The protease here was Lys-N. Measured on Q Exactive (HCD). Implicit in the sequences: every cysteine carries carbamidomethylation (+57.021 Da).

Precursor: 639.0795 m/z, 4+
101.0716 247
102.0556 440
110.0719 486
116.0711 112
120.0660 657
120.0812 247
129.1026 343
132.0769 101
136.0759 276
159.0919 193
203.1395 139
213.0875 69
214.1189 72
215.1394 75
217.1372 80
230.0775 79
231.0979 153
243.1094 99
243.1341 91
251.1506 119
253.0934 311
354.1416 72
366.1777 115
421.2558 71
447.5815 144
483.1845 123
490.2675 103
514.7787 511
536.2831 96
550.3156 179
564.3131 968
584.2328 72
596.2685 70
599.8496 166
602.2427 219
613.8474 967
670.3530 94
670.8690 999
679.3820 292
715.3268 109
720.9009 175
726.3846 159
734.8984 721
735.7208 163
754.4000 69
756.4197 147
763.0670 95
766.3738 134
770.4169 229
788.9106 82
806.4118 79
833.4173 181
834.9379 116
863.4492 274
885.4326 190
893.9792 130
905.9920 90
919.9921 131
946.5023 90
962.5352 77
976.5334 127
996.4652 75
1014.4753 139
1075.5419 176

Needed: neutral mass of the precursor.
From (m/z − 1.00728) × 4 we get 2552.289 Da.

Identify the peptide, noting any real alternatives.
1. KERRETVEVVNQAEGIIHDTET (99%)

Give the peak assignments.
ion	m/z
Q immonium	101.0716
y_1-18	102.0556
H immonium	110.0719
y_1	120.0660
VN internal	214.1189
y_2-18	231.0979
NQ internal	243.1094
IH internal	251.1506
HD internal	253.0934
HDT internal	354.1416
IHD internal	366.1777
GIIH internal	421.2558
b_11^3	447.5815
HDTE internal	483.1845
b_12^3	490.2675
b_8^2	514.7787
b_9^2	564.3131
y_5-18	584.2328
y_5	602.2427
b_10^2	613.8474
b_11^2	670.8690
y_6	715.3268
b_12-17^2	726.3846
b_12^2	734.8984
b_13^2	770.4169
b_14^2	834.9379
b_15^2	863.4492
y_8	885.4326
b_16^2	919.9921
b_17^2	976.5334
y_9-18	996.4652
y_9	1014.4753
Apparently also in the isolation window: KEAAQAAYIELA [z=2] - y_2 203.1395, b_7 670.3530, b_8 833.4173, b_9 946.5023, b_10 1075.5419